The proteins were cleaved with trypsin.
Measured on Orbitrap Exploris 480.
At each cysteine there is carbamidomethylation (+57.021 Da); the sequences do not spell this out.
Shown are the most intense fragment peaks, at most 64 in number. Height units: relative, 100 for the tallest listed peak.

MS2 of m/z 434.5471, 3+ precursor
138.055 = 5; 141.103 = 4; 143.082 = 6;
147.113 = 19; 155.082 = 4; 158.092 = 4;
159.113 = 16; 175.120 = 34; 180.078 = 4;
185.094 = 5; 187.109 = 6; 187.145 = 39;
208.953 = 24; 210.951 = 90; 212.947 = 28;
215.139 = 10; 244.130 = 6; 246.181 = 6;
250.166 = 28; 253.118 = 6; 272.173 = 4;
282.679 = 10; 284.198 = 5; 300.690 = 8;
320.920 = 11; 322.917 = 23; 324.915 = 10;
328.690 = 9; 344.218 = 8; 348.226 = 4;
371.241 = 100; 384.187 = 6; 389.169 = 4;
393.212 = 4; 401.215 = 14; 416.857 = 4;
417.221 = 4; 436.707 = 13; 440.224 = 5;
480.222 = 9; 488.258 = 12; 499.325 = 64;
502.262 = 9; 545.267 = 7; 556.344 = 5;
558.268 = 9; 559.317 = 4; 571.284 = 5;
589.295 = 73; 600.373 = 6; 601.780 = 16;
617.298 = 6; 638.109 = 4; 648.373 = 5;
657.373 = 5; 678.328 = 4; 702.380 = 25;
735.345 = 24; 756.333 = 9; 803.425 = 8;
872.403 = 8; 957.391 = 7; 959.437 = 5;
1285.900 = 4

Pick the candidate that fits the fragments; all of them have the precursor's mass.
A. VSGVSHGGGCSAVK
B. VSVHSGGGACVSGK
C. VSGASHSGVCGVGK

A
Matched b and y ions: 13 for A, 6 for B and 5 for C.

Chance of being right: 0.99
What each peak is: y1 at 147.113; y3 2+ at 159.113; b2 at 187.109; b3 at 244.130; y2 at 246.181; y9 2+ at 436.707; y10 2+ at 480.222; y12 2+ at 558.268; y13 2+ at 601.780; y7 at 678.328; y8 at 735.345; y9 at 872.403; y10 at 959.437